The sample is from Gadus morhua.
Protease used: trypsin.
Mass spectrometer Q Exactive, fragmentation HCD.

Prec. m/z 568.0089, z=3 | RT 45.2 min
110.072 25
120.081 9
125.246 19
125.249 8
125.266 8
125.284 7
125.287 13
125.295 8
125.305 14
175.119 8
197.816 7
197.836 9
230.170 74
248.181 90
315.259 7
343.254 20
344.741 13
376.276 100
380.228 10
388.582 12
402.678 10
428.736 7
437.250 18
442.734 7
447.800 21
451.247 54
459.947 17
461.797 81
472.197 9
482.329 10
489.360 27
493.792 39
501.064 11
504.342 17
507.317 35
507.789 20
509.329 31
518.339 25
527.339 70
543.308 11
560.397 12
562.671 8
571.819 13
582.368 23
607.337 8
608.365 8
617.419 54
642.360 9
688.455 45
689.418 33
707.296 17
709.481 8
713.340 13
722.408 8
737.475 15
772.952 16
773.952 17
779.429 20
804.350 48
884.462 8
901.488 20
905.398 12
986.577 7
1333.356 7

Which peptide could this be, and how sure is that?
[TMT6plex]-RLC[Carbamidomethyl]QNLAGALK[TMT6plex] [firm]

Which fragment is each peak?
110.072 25 n/a
120.081 9 n/a
125.246 19 n/a
125.249 8 n/a
125.266 8 n/a
125.284 7 n/a
125.287 13 n/a
125.295 8 n/a
125.305 14 n/a
175.119 8 n/a
197.816 7 n/a
197.836 9 n/a
230.170 74 whole tag
248.181 90 n/a
315.259 7 n/a
343.254 20 n/a
344.741 13 n/a
376.276 100 y1
380.228 10 n/a
388.582 12 n/a
402.678 10 n/a
428.736 7 n/a
437.250 18 n/a
442.734 7 b5-NH3++
447.800 21 n/a
451.247 54 b5++
459.947 17 n/a
461.797 81 n/a
472.197 9 n/a
482.329 10 b2-NH3
489.360 27 y2
493.792 39 n/a
501.064 11 n/a
504.342 17 n/a
507.317 35 n/a
507.789 20 b6++
509.329 31 n/a
518.339 25 n/a
527.339 70 n/a
543.308 11 b7++
560.397 12 y3
562.671 8 n/a
571.819 13 b8++
582.368 23 n/a
607.337 8 b9++
608.365 8 n/a
617.419 54 y4
642.360 9 b3-NH3
688.455 45 y5
689.418 33 n/a
707.296 17 n/a
709.481 8 n/a
713.340 13 n/a
722.408 8 n/a
737.475 15 n/a
772.952 16 n/a
773.952 17 n/a
779.429 20 n/a
804.350 48 n/a
884.462 8 b5-NH3
901.488 20 b5
905.398 12 n/a
986.577 7 n/a
1333.356 7 n/a

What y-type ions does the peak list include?
y1, y2, y3, y4 and y5.

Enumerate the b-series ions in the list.
b5, b6, b7, b8 and b9.